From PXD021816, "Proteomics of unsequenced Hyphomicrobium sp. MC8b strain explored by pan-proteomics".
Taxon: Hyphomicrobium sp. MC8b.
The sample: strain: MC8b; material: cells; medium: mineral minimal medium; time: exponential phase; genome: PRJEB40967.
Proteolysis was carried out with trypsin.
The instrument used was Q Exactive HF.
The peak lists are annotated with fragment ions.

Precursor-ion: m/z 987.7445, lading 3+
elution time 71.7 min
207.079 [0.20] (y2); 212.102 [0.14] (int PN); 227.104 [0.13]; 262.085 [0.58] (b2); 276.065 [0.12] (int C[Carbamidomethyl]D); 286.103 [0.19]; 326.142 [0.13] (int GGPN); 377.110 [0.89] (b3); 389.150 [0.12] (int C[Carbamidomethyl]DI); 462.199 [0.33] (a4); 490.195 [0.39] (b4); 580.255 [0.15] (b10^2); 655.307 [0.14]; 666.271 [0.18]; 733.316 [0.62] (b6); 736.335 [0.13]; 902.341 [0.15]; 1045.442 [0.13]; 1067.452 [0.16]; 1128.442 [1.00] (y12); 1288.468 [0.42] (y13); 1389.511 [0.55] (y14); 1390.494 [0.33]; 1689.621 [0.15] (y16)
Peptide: TC[Carbamidomethyl]DIKDPSQNINWTC[Carbamidomethyl]PEGGGGPNYAGM with a sodium ion in place of a proton (+21.982 Da) (unlocalised)
Assignment confidence: 0.40
Also possible: n/a
Observed mass: 2960.212 Da